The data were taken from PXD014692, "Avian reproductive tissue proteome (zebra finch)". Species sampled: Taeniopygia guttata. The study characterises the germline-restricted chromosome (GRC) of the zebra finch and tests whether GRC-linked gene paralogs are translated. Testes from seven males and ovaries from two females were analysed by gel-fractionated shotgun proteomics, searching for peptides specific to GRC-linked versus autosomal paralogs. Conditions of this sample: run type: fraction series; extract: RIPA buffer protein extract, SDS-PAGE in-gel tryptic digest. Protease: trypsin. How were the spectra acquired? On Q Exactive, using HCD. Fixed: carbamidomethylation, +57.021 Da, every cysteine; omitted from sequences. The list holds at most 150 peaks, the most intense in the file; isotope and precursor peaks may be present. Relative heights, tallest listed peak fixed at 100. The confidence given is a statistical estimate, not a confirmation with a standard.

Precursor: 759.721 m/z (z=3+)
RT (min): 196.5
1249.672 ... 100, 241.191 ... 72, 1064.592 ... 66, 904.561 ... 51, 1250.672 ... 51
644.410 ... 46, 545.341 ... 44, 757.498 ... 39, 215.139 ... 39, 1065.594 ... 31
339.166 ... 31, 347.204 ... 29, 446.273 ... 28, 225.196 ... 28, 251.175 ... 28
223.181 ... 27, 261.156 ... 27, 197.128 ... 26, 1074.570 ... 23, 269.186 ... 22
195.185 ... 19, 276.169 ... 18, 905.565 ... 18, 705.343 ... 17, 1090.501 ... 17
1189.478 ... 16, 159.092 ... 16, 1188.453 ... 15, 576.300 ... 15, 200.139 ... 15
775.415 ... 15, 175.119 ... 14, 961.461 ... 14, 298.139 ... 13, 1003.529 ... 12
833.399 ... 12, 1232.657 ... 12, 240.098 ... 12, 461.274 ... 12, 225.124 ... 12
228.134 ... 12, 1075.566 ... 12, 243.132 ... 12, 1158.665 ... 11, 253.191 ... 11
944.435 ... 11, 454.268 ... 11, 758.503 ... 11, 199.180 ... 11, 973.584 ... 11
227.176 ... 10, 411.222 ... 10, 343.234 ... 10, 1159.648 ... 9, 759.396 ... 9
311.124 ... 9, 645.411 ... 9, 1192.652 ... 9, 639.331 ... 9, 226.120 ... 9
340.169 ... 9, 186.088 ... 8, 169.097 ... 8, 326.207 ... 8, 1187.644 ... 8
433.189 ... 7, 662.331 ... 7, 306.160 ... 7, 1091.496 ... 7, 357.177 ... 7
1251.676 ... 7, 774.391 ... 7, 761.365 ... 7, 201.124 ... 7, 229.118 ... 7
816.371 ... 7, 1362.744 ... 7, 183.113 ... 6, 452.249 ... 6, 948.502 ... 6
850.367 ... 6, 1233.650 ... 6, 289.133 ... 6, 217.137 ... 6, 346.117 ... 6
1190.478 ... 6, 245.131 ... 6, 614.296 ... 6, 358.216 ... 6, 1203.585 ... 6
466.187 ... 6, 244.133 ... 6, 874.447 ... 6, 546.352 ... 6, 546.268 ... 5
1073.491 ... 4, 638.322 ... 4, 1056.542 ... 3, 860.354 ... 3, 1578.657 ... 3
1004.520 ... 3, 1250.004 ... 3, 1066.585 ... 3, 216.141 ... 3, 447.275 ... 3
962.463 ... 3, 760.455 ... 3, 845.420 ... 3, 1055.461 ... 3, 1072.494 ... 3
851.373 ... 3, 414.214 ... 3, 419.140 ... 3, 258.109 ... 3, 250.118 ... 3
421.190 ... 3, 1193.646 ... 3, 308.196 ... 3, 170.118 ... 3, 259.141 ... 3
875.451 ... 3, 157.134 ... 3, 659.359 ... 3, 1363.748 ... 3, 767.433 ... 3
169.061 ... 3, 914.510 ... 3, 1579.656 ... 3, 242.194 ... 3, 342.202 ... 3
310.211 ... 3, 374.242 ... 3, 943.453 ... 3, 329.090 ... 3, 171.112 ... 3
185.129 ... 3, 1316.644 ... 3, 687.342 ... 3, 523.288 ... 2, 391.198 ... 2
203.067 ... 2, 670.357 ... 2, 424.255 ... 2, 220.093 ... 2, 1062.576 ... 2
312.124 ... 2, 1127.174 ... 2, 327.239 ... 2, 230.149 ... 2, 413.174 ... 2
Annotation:
261.156 y2
374.242 y3
461.274 y4
576.300 y5
705.343 y6
833.399 y7
961.461 y8
1090.501 y9
1203.585 y10
230.149 b2
662.331 b6
775.415 b7
1003.529 b9
1074.570 b10
1187.644 b11
687.342 y6-H2O
816.371 y7-NH3
943.453 y8-H2O
944.435 y8-NH3
1072.494 y9-H2O
1073.491 y9-NH3
1056.542 b10-H2O
1159.648 a11
962.463 y8 iso1
1075.566 b10 iso1
1091.496 y9 iso1
Proposed peptide: KTPMGFILDALEQQEDSINK
How sure: 0.90
Close rivals: none in contention
Mods: none
Monoisotopic mass: 2276.1358 Da
Share of listed intensity explained: 15%
From protein: PRA1 family protein (ARL6IP5, H0ZHM6)
Organism: Taeniopygia guttata
Order taken from the database: K1-T2, P3-F6, L8-D9, N19-K20